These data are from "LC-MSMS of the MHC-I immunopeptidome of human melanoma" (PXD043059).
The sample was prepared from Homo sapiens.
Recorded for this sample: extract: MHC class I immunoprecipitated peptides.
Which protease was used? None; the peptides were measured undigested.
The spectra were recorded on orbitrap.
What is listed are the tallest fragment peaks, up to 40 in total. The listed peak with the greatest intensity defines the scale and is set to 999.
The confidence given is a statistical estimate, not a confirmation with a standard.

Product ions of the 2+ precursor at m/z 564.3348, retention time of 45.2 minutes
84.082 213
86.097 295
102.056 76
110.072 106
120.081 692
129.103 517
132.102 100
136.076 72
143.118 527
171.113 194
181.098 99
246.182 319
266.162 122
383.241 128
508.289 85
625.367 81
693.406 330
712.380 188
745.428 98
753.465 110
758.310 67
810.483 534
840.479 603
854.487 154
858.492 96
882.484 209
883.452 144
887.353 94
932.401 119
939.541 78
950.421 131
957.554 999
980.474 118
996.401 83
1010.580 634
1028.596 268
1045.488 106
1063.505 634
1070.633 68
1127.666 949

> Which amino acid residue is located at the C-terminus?
Valine, V.

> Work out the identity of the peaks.
957.554 y8, 1127.666 parent, 120.081 Imm-F, 1010.580 b9, 810.483 y7, 143.118 a2, 246.182 y2, 86.097 Imm-L/I, 84.082 Imm-K-NH3, 882.484 b8, 171.113 b2, 854.487 a8, 383.241 y3, 266.162 int(HK), 753.465 y6, 110.072 Imm-H, 745.428 b7, 508.289 int(KELH), 625.367 y5, 939.541 y8-H2O, 102.056 Imm-E, 1070.633 y9

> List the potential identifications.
{"GLFGKELHKV": 0.99}

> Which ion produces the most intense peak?
You are looking at y8 at m/z 957.554, which corresponds to the last 8 residues (FGKELHKV), charge 1+.

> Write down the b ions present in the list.
b2, b7, b8 and b9.

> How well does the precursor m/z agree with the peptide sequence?
The calculated m/z equals 564.3322; accordingly, the error equals +4.6 ppm.